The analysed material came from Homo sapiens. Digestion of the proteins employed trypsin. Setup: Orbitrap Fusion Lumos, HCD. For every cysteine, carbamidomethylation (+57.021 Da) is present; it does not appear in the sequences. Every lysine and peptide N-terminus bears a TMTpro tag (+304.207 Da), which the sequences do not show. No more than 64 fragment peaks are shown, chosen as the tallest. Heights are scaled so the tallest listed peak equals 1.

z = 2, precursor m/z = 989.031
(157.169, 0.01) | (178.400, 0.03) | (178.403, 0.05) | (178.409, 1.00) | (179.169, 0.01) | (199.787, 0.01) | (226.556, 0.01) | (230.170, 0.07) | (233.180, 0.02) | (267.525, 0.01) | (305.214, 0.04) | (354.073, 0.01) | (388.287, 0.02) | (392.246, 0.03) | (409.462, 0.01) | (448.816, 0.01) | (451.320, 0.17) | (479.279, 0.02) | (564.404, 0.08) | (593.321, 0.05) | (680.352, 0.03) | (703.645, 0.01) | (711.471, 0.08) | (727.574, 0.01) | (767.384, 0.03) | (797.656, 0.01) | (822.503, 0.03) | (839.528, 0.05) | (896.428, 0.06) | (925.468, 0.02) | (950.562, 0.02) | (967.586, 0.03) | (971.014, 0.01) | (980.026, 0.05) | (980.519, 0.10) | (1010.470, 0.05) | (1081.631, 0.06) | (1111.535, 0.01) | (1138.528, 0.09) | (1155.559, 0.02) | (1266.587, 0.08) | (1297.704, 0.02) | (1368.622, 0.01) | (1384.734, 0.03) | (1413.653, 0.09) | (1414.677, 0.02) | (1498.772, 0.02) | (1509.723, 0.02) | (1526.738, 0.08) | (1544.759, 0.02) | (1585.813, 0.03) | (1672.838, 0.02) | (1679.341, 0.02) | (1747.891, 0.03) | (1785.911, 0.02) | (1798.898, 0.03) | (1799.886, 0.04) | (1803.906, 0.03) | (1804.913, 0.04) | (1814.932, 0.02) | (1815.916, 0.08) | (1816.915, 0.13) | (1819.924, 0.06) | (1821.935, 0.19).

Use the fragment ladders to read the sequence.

Precursor record: m/z 989.031 | charge 2+ | neutral mass 1976.047 Da.

The y-ion series, read from the C-terminus, with a start of 19.018 (water plus a proton):
y1 451.320: +432.302 = K(+304.21)
y2 564.404: +113.084 = L/I
y3 711.471: +147.067 = F
y4 839.528: +128.057 = Q
y5 967.586: +128.058 = Q
y6 1081.631: +114.045 = N
y8 1297.704: +216.073 = maybe D + T, or E + S; order not shown
y9 1384.734: +87.030 = S
y10 1498.772: +114.038 = N
y11 1585.813: +87.041 = S
Delta (MH+ - last y): 391.24 = S with the terminal +304.21

b ladder, starting at 1.007 for a proton, read from the N-terminus:
b1 392.246: +391.239 = S with the terminal +304.21
b2 479.279: +87.033 = S
b3 593.321: +114.042 = N
b4 680.352: +87.031 = S
b5 767.384: +87.032 = S
b6 896.428: +129.044 = E
b7 1010.470: +114.042 = N
b8 1138.528: +128.058 = Q
b9 1266.587: +128.059 = Q
b10 1413.653: +147.066 = F
b11 1526.738: +113.085 = L/I
Whole peptide (MH+, less water) minus the last b ion: 432.31 = K(+304.21)

Matched to SSNSSENQQFLK, 1976.046 Da calc. The mass differences alone cannot distinguish L from I.

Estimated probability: 99%
Assignments: 305.214 whole tag, 392.246 b1, 451.320 y1, 479.279 b2, 564.404 y2, 593.321 b3, 680.352 b4, 711.471 y3, 767.384 b5, 822.503 y4-NH3, 839.528 y4, 896.428 b6, 950.562 y5-NH3, 967.586 y5, 980.026 prec-H2O²⁺, 980.519 prec-NH3²⁺, 1010.470 b7, 1081.631 y6, 1138.528 b8, 1266.587 b9, 1297.704 y8, 1384.734 y9, 1413.653 b10, 1498.772 y10, 1509.723 b11-NH3, 1526.738 b11, 1585.813 y11